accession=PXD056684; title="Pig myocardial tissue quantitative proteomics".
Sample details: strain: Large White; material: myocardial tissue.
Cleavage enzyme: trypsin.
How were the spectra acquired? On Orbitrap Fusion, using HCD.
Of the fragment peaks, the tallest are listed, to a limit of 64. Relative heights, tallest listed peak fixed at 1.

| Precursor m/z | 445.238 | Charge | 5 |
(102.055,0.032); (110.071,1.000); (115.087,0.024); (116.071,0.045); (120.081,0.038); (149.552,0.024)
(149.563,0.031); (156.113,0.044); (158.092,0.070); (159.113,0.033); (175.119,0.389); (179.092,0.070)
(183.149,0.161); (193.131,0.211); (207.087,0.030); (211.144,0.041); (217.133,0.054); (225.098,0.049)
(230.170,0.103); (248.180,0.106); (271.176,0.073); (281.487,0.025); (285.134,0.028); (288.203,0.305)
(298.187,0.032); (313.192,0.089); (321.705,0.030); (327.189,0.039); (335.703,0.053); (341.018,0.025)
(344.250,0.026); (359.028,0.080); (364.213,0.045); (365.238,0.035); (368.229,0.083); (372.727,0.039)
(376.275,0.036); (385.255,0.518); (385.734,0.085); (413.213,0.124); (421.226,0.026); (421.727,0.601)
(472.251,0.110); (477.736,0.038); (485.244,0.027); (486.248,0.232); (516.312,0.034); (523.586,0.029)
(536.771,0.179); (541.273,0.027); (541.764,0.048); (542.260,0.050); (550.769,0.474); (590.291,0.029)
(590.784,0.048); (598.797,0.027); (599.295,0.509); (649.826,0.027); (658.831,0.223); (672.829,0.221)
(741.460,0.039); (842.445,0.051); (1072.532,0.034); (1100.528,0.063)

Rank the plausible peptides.
[+229.1629]-RFHGDEEPFHSVGLPIR [99%]

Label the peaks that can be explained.
imm. E 102.055, imm. H 110.071, imm. F 120.081, y1-NH3 158.092, y1 175.119, internal-LP-CO 183.149, y3++ 193.131, internal-HS-H2O 207.087, internal-LP 211.144, internal-HS 225.098, intact tag 230.170, y2-NH3 271.176, b5+++ 281.487, internal-FH 285.134, y2 288.203, b3-NH3++ 327.189, b3++ 335.703, b4++ 364.213, y3-NH3 368.229, y3 385.255, b5-NH3++ 413.213, b5++ 421.727, b6-NH3++ 477.736, b6++ 486.248, b2-NH3 516.312, b11+++ 523.586, b7-H2O++ 541.764, b7-NH3++ 542.260, b7++ 550.769, b8-H2O++ 590.291, b8-NH3++ 590.784, b8++ 599.295, b9++ 672.829, y7 741.460, b5 842.445, a7 1072.532, b7 1100.528

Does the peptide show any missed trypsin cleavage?
1 missed: after R1.